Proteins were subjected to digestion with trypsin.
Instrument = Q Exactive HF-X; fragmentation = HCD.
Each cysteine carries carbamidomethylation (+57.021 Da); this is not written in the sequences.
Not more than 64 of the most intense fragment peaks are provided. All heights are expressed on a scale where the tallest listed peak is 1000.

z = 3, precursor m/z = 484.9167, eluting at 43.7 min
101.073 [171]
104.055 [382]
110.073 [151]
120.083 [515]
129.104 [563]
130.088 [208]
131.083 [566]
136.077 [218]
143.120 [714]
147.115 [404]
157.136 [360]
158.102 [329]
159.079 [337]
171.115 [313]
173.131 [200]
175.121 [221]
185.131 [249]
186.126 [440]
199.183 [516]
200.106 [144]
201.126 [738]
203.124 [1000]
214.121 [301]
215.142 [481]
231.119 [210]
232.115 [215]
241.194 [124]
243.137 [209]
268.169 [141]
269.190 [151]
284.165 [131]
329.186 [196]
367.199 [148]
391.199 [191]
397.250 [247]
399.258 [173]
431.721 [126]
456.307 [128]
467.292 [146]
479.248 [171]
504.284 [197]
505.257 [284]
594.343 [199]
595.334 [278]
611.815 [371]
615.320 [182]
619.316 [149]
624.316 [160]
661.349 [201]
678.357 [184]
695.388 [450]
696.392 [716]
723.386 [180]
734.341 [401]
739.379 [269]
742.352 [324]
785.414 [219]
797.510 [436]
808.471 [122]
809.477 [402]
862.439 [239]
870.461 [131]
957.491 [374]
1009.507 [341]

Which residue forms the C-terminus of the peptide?
Arginine, symbol R.

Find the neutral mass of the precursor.
1451.728 Da, obtained as 3 × (m/z − 1.00728).

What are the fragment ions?
- 104.06: imm M
- 120.08: imm F
- 175.12: y1
- 203.12: a2
- 231.12: b2
- 391.20: y3
- 431.72: y7++
- 504.28: y4
- 505.26: y8++
- 611.82: y10++
- 619.32: y5
- 661.35: y11++
- 734.34: y6
- 862.44: y7
- 1009.51: y8

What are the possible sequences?
1) MVNVFKDDISER - 0.99
Another precursor seems to contribute: IEAAISFVEHNPK [z=3] - y1 147.12, b2 243.14, y5 624.32, y6 723.39, y7 870.46, y8 957.49